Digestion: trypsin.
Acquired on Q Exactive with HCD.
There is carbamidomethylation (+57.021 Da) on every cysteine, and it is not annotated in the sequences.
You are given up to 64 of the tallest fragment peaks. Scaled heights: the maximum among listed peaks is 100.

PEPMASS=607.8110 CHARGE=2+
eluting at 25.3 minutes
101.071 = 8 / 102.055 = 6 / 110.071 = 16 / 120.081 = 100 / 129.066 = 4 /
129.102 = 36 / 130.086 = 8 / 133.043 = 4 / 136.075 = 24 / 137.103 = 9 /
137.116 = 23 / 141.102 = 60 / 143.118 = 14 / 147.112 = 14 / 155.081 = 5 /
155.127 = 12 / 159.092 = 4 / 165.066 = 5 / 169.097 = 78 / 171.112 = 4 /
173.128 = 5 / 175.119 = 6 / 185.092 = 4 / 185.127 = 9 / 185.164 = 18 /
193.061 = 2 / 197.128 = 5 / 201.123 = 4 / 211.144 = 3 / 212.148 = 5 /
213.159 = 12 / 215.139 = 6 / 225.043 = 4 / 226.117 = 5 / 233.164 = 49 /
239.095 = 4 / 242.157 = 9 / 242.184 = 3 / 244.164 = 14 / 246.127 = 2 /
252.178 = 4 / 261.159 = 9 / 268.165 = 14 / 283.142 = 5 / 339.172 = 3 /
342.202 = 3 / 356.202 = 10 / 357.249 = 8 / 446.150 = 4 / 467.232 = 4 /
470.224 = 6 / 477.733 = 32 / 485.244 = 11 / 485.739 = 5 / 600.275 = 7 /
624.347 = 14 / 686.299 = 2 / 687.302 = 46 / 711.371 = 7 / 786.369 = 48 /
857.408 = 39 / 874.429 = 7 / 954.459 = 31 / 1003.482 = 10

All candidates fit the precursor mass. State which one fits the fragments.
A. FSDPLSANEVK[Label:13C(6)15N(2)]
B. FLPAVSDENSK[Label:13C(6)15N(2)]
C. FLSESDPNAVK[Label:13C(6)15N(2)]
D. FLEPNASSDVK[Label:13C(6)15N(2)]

Option B, FLPAVSDENSK[Label:13C(6)15N(2)]. Matched ions (b and y): 1 for A, 11 for B, 4 for C and 4 for D.

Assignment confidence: 99%
What each peak is:
102.055 → imm. E
120.081 → imm. F
137.116 → y1-H2O+
141.102 → int(PA-CO)
143.118 → int(AV-CO)
155.127 → y1+
169.097 → int(PA)
171.112 → int(AV)
211.144 → int(LP)
233.164 → a2+
242.157 → y2+
261.159 → b2+
268.165 → int(PAV)
339.172 → y3-NH3+
356.202 → y3+
446.150 → int(SDEN)
467.232 → y4-H2O+
470.224 → int(PAVSD)
477.733 → y9++
485.244 → y4+
600.275 → y5+
687.302 → y6+
786.369 → y7+
857.408 → y8+
954.459 → y9+